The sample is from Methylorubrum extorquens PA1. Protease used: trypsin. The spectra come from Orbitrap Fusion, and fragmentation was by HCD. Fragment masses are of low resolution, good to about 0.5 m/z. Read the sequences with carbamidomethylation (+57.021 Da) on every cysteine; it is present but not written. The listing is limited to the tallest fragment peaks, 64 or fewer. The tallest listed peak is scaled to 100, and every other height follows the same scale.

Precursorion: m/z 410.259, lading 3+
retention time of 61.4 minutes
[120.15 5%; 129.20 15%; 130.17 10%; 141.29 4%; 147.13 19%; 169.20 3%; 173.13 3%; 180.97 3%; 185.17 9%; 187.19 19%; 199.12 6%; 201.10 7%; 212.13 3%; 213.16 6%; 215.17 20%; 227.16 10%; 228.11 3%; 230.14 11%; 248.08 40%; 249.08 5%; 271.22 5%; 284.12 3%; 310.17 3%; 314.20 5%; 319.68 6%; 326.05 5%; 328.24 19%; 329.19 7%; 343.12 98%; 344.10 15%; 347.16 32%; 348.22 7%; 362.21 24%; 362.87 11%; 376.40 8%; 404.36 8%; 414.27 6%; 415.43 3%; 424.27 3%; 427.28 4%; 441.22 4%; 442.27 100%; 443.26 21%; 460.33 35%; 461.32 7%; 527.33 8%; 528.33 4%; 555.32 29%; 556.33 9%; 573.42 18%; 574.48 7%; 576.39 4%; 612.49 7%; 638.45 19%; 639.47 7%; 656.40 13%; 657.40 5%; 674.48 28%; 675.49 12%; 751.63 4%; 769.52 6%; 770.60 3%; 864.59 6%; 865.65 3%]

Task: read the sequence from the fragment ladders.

Charge 3+ and m/z 410.259 put the neutral mass of the precursor at 1227.755 Da.

y ions read from the C-terminal end; the starting point is water plus a proton (19.018):
y1 147.13: +128.11 = K/Q
y2 248.08: +100.95 = T
y3 347.16: +99.08 = V
y4 460.33: +113.17 = L/I
y5 573.42: +113.09 = L/I
y6 674.48: +101.06 = T
MH+ exceeds the last y ion by 554.28, corresponding to a gap, left open

b ions, from the N-terminus, starting at a proton (1.007):
b 343.12: +342.11 = tentatively R + W, order unknown
b 442.27: +99.15 = V
b 555.32: +113.05 = L/I
b 656.40: +101.08 = T
b 769.52: +113.12 = L/I

Partial sequence: [342.11]VLTLLVT(K/Q). Each L may be isoleucine.

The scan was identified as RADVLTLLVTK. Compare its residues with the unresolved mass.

342.11: RAD, 342.165 by calculation
Its calculated mass is 1227.755 Da, and the precursor gives 1227.755.

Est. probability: 0.99
Assignments: 147.13 y1, 248.08 y2, 347.16 y3, 460.33 y4, 573.42 y5, 674.48 y6, 343.12 b3, 442.27 b4, 555.32 b5, 656.40 b6, 769.52 b7, 230.14 y2-H2O, 424.27 b4-H2O, 376.40 b7-H2O²⁺, 864.59 b8-H2O, 414.27 a4, 129.20 a1 or y1-H2O, 404.36 parent-H2O³⁺, 461.32 y4 13C, 556.33 b5 13C, 574.48 y5 13C, 675.49 y6 13C, 770.60 b7 13C, 865.65 b8-H2O 13C